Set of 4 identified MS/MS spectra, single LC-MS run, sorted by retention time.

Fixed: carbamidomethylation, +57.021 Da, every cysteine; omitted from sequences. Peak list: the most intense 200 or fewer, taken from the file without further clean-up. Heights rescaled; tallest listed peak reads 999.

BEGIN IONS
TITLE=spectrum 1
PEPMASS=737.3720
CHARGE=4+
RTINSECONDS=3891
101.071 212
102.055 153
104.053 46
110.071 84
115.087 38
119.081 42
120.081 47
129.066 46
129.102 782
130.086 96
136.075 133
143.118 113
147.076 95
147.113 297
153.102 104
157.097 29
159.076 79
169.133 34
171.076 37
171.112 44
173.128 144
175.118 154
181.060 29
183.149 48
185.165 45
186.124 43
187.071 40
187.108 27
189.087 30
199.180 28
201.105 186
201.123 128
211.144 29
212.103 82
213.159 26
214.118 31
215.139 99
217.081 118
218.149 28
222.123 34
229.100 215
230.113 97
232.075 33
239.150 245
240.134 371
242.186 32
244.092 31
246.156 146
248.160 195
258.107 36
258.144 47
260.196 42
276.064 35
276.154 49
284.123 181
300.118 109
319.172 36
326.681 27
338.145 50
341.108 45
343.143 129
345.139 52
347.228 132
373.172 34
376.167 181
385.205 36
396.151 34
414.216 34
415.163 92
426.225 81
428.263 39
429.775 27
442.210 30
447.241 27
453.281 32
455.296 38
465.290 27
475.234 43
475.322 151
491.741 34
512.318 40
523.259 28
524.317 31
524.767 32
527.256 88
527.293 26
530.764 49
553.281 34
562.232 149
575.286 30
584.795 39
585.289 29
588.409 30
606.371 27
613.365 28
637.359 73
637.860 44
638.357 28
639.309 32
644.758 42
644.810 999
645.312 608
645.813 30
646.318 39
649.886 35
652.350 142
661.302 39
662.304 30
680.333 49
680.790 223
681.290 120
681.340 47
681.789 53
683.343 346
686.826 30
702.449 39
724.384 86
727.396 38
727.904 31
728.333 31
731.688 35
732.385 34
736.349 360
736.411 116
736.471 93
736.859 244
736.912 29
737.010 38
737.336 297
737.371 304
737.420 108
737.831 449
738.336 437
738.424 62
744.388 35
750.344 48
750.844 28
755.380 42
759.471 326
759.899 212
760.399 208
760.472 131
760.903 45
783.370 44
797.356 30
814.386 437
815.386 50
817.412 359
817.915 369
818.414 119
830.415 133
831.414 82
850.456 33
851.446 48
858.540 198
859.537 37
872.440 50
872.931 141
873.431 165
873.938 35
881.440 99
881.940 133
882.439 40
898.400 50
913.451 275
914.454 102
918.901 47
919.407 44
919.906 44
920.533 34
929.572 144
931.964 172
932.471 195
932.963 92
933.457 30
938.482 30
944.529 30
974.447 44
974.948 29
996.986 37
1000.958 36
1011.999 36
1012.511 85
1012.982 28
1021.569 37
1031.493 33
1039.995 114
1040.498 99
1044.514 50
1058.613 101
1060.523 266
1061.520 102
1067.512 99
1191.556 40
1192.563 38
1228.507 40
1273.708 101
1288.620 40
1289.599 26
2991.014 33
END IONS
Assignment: QKPMNVGLSETQN(deam)GGMSQEAVGNIKVTK
P(correct): 98%
Formula: C122H208N36O44S2
Calculated mass: 2945.4587 Da
Species: Homo sapiens
Precursor neutral mass: 2945.459 Da
Identified fragments: y1 = 147.113 | y2 = 248.160 | y3 = 347.228 | y4 = 475.322 | y5 = 588.409 | y6 = 702.449 | y7 = 759.471 | y8 = 858.540 | y8^2+ = 429.775 | y9 = 929.572 | y9^2+ = 465.290 | y10 = 1058.613 | y12 = 1273.708 | y12^2+ = 637.359 | y15^2+ = 759.899 | y16^2+ = 817.412 | y17^2+ = 881.440 | y18^2+ = 931.964 | y20^2+ = 1039.995 | b7 = 755.380 | y1-H2O = 129.102 | y1-NH3 = 130.086 | y17-H2O^2+ = 872.440 | y17-NH3^2+ = 872.931 | y20-NH3^2+ = 1031.493 | y25-NH3^2+ = 1288.620 | b2-H2O = 239.150 | b2-NH3 = 240.134 | b2-H2O^2+ = 120.081 | b8-H2O = 850.456 | b8-NH3 = 851.446 | b8-NH3^2+ = 426.225 | b9-NH3 = 938.482 | b10-NH3 = 1067.512 | a1 = 101.071 | p^4+ = 737.371 | internal-GLS = 258.144 | internal-PMN = 343.143 | internal-TQN(deam) = 345.139 | internal-PMNV = 442.210 | internal-NIKV = 455.296 | immonium E = 102.055 | immonium M = 104.053 | y12^2+ isotope = 637.860 | y12^2+ 2nd isotope = 638.357 | y15^2+ isotope = 760.399 | y7 isotope = 760.472 | y15^2+ 2nd isotope = 760.903 | y16^2+ isotope = 817.915 | y16^2+ 2nd isotope = 818.414 | y8 isotope = 859.537 | y17-NH3^2+ isotope = 873.431 | y17-NH3^2+ 2nd isotope = 873.938 | y17^2+ isotope = 881.940 | y17^2+ 2nd isotope = 882.439 | y18^2+ isotope = 932.471 | y20^2+ isotope = 1040.498

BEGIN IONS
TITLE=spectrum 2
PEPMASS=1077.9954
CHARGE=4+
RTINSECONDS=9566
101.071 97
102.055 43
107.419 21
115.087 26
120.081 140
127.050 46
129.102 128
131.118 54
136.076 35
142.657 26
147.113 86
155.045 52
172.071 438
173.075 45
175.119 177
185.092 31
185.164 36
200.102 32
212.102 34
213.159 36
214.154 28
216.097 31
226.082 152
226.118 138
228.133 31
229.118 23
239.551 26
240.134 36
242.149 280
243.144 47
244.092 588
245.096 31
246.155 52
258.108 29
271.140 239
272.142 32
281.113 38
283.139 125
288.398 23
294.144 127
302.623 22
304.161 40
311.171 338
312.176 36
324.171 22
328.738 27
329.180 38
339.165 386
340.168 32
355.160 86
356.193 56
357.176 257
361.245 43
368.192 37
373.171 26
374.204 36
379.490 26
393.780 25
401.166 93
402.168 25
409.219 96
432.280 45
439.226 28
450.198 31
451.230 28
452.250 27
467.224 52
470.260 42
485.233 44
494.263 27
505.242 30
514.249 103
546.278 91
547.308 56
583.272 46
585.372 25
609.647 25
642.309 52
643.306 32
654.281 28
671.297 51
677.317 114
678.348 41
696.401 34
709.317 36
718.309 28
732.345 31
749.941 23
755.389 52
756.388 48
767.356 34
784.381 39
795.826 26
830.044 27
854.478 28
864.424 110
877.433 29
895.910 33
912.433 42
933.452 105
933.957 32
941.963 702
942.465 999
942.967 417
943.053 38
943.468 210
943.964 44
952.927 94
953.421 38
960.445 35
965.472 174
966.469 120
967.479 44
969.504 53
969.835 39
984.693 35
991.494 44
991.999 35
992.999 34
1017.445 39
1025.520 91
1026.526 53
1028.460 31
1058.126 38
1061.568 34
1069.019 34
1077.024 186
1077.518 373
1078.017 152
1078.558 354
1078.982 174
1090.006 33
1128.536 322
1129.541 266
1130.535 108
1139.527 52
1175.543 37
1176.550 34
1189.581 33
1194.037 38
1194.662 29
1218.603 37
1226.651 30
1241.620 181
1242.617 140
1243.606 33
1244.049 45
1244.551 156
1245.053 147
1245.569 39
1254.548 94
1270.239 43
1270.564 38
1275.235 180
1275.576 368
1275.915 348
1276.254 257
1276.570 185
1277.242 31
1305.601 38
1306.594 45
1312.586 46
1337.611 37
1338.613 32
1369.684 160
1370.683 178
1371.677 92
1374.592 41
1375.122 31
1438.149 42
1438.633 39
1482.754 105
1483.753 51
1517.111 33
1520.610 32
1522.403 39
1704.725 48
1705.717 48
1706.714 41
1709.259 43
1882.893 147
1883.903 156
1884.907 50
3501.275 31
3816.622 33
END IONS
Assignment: ENIQPGQEYNFLKMEPQEVESLGETYDFDSIMHYAR with an M+1 precursor
P(correct): 85%
Other contenders: ENIQPGQEYNFLKMEPQ(deam)EVESLGETYDFDSIMHYAR (prob. 5%)
Formula: C190H279N47O64S2
Calculated mass: 4306.9463 Da
Species: Homo sapiens
Precursor neutral mass: 4307.952 Da (M+1 peak)
Identified fragments (first sequence): y1 = 175.119 | y2 = 246.155 | y3 = 409.219 | y4 = 546.278 | y5 = 677.317 | y5^2+ = 339.165 | y7 = 877.433 | y9 = 1139.527 | y10 = 1254.548 | y11^2+ = 709.317 | y14 = 1704.725 | y16^2+ = 952.927 | y17^2+ = 1017.445 | y21^2+ = 1244.049 | y24^2+ = 1438.149 | y32^3+ = 1275.235 | b2 = 244.092 | b3 = 357.176 | b4 = 485.233 | b2-H2O = 226.082 | b4-H2O = 467.224 | b20-NH3^2+ = 1194.037 | a1 = 102.055 | a2 = 216.097 | a3 = 329.180 | internal-QPG = 283.139 | internal-EPQ = 355.160 | internal-NIQ = 356.193 | internal-PQEVE = 583.272 | immonium Q = 101.071 | immonium F = 120.081 | immonium Y = 136.076 | b2 isotope = 245.096 | y16^2+ isotope = 953.421 | y21^2+ isotope = 1244.551 | y21^2+ 2nd isotope = 1245.053 | y32^3+ isotope = 1275.576 | y32^3+ 2nd isotope = 1275.915 | y32^3+ 3rd isotope = 1276.254 | y14 isotope = 1705.717 | y14 2nd isotope = 1706.714

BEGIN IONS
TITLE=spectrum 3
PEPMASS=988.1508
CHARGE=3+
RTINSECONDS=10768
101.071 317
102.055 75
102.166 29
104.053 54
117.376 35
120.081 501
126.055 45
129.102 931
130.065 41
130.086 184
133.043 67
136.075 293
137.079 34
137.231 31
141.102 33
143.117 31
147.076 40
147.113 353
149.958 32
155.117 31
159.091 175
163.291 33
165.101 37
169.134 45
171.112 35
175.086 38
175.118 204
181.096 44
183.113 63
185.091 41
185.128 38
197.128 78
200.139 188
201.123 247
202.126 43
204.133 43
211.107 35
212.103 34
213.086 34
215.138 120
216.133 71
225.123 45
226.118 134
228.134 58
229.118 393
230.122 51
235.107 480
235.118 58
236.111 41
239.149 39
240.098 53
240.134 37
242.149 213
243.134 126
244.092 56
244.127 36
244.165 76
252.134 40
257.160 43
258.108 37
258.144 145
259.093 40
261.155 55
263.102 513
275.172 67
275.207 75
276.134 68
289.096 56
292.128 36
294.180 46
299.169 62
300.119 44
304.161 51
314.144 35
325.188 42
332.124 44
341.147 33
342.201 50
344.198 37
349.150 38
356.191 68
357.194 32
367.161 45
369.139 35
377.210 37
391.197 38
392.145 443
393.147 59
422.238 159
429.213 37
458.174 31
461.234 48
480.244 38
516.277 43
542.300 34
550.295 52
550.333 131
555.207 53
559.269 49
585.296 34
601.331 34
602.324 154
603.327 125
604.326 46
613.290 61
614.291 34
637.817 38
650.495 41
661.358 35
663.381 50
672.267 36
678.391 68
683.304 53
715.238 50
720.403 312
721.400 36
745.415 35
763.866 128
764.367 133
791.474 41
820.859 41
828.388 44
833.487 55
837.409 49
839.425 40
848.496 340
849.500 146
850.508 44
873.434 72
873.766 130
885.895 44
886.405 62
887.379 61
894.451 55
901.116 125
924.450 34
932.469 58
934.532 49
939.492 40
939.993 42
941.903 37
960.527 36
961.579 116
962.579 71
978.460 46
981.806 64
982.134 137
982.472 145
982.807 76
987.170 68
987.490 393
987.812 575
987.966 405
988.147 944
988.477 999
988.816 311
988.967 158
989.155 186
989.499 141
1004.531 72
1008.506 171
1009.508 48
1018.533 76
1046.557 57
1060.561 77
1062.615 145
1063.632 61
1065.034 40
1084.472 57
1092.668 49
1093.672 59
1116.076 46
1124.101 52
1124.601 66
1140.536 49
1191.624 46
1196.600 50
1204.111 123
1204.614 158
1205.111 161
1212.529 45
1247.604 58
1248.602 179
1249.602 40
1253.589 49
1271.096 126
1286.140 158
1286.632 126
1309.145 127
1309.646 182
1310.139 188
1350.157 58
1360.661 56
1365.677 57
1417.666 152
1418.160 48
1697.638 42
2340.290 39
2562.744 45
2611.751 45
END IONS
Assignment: DFEYCQLQSKVEDEQTLGLQFQKK with an M+1 precursor
P(correct): 90%
Formula: C130H201N33O44S
Calculated mass: 2960.4226 Da
Species: Homo sapiens
Precursor neutral mass: 2961.431 Da (M+1 peak)
Identified fragments: y1 = 147.113 | y2 = 275.207 | y4 = 550.333 | y5 = 678.391 | y6 = 791.474 | y7 = 848.496 | y8 = 961.579 | y16^2+ = 939.492 | y19^2+ = 1124.101 | y20^2+ = 1204.111 | y22^2+ = 1350.157 | b2 = 263.102 | b3 = 392.145 | b4 = 555.207 | b5 = 715.238 | y1-H2O = 129.102 | y1-NH3 = 130.086 | y5-NH3 = 661.358 | a2 = 235.107 | p-H2O^3+ = 981.806 | p-NH3^3+ = 982.134 | p^3+ = 987.812 | internal-GLQ = 299.169 | immonium Q = 101.071 | immonium E = 102.055 | immonium F = 120.081 | immonium C(cam) = 133.043 | immonium Y = 136.075 | immonium Y isotope = 137.079 | a2 isotope = 236.111 | b3 isotope = 393.147 | y7 isotope = 849.500 | y7 2nd isotope = 850.508 | y16^2+ isotope = 939.993 | y8 isotope = 962.579 | p-NH3^3+ isotope = 982.472 | p-NH3^3+ 2nd isotope = 982.807 | p^3+ isotope = 988.147 | p^3+ 2nd isotope = 988.477 | p^3+ 3rd isotope = 988.816 | y19^2+ isotope = 1124.601 | y20^2+ isotope = 1204.614 | y20^2+ 2nd isotope = 1205.111

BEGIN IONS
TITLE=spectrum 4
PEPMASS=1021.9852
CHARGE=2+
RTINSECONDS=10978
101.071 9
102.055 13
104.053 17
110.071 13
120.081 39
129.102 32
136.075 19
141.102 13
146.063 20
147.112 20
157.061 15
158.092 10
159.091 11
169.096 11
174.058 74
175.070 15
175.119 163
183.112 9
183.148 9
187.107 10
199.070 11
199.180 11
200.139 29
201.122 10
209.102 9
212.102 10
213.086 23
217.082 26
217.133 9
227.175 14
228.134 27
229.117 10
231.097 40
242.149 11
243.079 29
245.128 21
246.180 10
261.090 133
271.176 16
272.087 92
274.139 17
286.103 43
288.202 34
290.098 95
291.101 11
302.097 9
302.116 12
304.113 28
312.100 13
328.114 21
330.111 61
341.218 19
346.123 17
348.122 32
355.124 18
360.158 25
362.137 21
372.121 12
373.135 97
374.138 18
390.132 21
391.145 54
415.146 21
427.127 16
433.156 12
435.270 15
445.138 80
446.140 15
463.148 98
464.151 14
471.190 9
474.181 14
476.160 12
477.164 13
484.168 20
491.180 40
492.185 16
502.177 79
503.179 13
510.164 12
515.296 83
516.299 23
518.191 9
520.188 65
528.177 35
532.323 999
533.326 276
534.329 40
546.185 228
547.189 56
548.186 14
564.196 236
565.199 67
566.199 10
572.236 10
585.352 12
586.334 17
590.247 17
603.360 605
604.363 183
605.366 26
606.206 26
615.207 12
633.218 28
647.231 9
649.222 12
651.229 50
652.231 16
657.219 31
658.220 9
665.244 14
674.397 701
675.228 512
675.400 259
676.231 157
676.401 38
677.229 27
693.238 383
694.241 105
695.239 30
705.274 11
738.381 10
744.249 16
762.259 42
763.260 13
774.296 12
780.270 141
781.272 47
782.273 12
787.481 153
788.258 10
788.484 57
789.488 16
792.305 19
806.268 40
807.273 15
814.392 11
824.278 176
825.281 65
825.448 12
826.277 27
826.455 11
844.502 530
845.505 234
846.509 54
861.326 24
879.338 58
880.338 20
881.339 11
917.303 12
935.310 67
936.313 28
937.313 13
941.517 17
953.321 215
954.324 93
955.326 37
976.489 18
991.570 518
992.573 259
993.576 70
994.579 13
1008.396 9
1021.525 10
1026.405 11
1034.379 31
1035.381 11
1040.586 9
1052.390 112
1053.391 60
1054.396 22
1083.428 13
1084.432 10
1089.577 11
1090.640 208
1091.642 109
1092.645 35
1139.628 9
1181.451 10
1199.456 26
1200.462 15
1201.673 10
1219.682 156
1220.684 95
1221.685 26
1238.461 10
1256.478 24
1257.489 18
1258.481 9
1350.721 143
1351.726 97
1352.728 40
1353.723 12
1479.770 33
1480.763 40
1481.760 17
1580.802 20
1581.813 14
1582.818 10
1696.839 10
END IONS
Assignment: (ac)-MSSDTEMEVFGIAAPFLR
P(correct): 99%
Formula: C90H139N21O29S2
Calculated mass: 2041.9489 Da
Species: Homo sapiens
Precursor neutral mass: 2041.956 Da
Identified fragments: y1 = 175.119 | y2 = 288.202 | y3 = 435.270 | y4 = 532.323 | y5 = 603.360 | y6 = 674.397 | y7 = 787.481 | y8 = 844.502 | y9 = 991.570 | y10 = 1090.640 | y11 = 1219.682 | y12 = 1350.721 | y13 = 1479.770 | y14 = 1580.802 | b1 = 174.058 | b2 = 261.090 | b3 = 348.122 | b4 = 463.148 | b5 = 564.196 | b6 = 693.238 | b7 = 824.278 | b8 = 953.321 | b9 = 1052.390 | b10 = 1199.456 | b11 = 1256.478 | y1-NH3 = 158.092 | y2-NH3 = 271.176 | y4-NH3 = 515.296 | y5-NH3 = 586.334 | y11-H2O = 1201.673 | b2-H2O = 243.079 | b3-H2O = 330.111 | b4-H2O = 445.138 | b5-H2O = 546.185 | b6-H2O = 675.228 | b7-H2O = 806.268 | b8-H2O = 935.310 | b9-H2O = 1034.379 | b10-H2O = 1181.451 | b11-H2O = 1238.461 | a1 = 146.063 | a6 = 665.244 | internal-AP-CO = 141.102 | internal-SS-H2O = 157.061 | internal-AP = 169.096 | internal-SS = 175.070 | internal-DT-H2O = 199.070 | internal-EV-CO = 201.122 | internal-TE-H2O = 213.086 | internal-DT = 217.082 | internal-PF-CO = 217.133 | internal-EV = 229.117 | internal-TE = 231.097 | internal-GIA = 242.149 | internal-PF = 245.128 | internal-SSD-H2O = 272.087 | internal-SDT-H2O = 286.103 | internal-SSD = 290.098 | internal-SDT = 304.113 | internal-DTE-H2O = 328.114 | internal-DTE = 346.123 | internal-MEV = 360.158 | internal-TEM = 362.137 | internal-EME-H2O = 372.121 | internal-EME = 390.132 | internal-SSDT = 391.145 | internal-SDTE = 433.156 | internal-DTEM = 477.164 | internal-TEME = 491.180 | immonium E = 102.055 | immonium M = 104.053 | immonium F = 120.081 | internal-SSD isotope = 291.101 | b4-H2O isotope = 446.140 | b4 isotope = 464.151 | internal-TEME isotope = 492.185 | y4-NH3 isotope = 516.299 | y4 isotope = 533.326 | y4 2nd isotope = 534.329 | b5-H2O isotope = 547.189 | b5 isotope = 565.199 | b5 2nd isotope = 566.199 | y5 isotope = 604.363 | y5 2nd isotope = 605.366 | y6 isotope = 675.400 | b6-H2O isotope = 676.231 | y6 2nd isotope = 676.401 | b6-H2O 2nd isotope = 677.229 | b6 isotope = 694.241 | b6 2nd isotope = 695.239 | y7 isotope = 788.484 | y7 2nd isotope = 789.488 | b7-H2O isotope = 807.273 | b7 isotope = 825.281 | b7 2nd isotope = 826.277 | y8 isotope = 845.505 | y8 2nd isotope = 846.509 | b8-H2O isotope = 936.313 | b8-H2O 2nd isotope = 937.313 | b8 isotope = 954.324 | b8 2nd isotope = 955.326 | y9 isotope = 992.573 | y9 2nd isotope = 993.576 | y9 3rd isotope = 994.579 | b9-H2O isotope = 1035.381 | b9 isotope = 1053.391 | b9 2nd isotope = 1054.396 | y10 isotope = 1091.642 | y10 2nd isotope = 1092.645 | b10 isotope = 1200.462 | y11 isotope = 1220.684 | y11 2nd isotope = 1221.685 | b11 isotope = 1257.489 | y12 isotope = 1351.726 | y12 2nd isotope = 1352.728 | y12 3rd isotope = 1353.723 | y13 isotope = 1480.763 | y13 2nd isotope = 1481.760 | y14 isotope = 1581.813 | y14 2nd isotope = 1582.818

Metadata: The biological source of the sample is Homo sapiens. Sample details: method: strong cation exchange fractionation; extract: strong cation exchange peptide fraction; fraction: SCX fraction 5. The proteins underwent trypsin digestion. Acquired with HCD fragmentation.